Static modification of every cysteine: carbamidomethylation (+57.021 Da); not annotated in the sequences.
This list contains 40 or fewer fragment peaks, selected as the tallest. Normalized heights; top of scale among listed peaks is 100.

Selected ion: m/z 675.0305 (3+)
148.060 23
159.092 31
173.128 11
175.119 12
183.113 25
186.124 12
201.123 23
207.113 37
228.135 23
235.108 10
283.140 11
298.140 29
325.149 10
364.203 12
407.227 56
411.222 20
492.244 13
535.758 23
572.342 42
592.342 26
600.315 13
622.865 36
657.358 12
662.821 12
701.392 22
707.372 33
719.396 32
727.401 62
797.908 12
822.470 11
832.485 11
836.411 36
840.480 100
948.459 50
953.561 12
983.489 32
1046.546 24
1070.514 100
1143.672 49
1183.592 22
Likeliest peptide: KSITPEALISFEDGKPYK - 0.90
Calculated monoisotopic mass: 2022.0674 Da
Precursor mass error: +1.1 ppm
Share of listed intensity explained: 62%
Cleavages seen: 8 of 17
Observed mass: 2022.070 Da
Residues whose order the peaks leave open: K1-A7, G14-K15, P16-K18
Peak labels: 407.227 (y3+); 592.342 (y5+); 707.372 (y6+); 836.411 (y7+); 983.489 (y8+); 492.244 (y8++); 1070.514 (y9+); 535.758 (y9++); 1183.592 (y10+); 727.401 (b7+); 364.203 (b7++); 840.480 (b8+); 953.561 (b9+); 822.470 (b8-H2O+); 173.128 (int. SI-CO); 183.113 (int. SI-H2O); 186.124 (int. GK); 201.123 (int. SI); 207.113 (int. SF-CO); 235.108 (int. SF); 298.140 (int. PEA); 411.222 (int. PEAL)

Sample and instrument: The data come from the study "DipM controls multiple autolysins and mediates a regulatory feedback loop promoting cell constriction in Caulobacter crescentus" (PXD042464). Sampled organism(s): Caulobacter vibrioides. Digestion was done with trypsin. Data were collected with HCD fragmentation on Q Exactive Plus.